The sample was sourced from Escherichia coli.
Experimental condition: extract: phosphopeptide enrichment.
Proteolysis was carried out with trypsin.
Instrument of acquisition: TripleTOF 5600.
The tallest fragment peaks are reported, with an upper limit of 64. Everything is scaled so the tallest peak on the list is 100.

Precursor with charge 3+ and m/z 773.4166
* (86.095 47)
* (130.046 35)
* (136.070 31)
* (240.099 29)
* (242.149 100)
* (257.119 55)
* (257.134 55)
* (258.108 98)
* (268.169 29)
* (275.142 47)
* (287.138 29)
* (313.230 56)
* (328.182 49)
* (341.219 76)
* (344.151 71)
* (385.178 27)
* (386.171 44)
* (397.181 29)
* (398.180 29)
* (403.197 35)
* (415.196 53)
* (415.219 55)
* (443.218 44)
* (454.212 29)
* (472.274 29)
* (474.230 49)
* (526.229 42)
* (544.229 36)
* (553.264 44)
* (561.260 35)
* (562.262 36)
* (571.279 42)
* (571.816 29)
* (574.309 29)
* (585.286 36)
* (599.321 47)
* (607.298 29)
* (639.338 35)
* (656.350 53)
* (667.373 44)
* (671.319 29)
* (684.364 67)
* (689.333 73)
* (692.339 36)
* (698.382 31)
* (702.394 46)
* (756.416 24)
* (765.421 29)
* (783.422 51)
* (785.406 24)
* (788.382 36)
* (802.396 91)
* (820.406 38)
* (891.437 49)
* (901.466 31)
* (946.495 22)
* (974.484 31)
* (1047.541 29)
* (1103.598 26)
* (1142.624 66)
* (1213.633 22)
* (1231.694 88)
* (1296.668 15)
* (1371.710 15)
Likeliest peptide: GALVDDIVYTIALTAIQSAQQQ
Match probability: 0.99
Mods: none
Explained intensity: 45%
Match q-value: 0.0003
Organism: Escherichia coli
Neutral mass: 2317.228 Da
Explained peaks: {"y3+ +QQQ": 403.197, "y4+ +A": 474.230, "y5+ +S": 561.260, "y6+ +Q": 689.333, "y7+ +I": 802.396, "y9+ +TA": 974.484, "b3+ +GAL": 242.149, "b4+ +V": 341.219, "b6+ +DD": 571.279, "b7+ +I": 684.364, "b8+ +V": 783.422, "b9+ +Y": 946.495, "b10+ +T": 1047.541, "y2-NH3+": 258.108, "y3-NH3+": 386.171, "y5-NH3+": 544.229, "y6-H2O+": 671.319, "b6-H2O+": 553.264, "b8-H2O+": 765.421, "b11-H2O+": 1142.624, "b12-H2O+": 1213.633, "internal-QSA": 287.138, "internal-QSAQ": 415.196, "internal-LVDD": 443.218, "imm L/I": 86.095}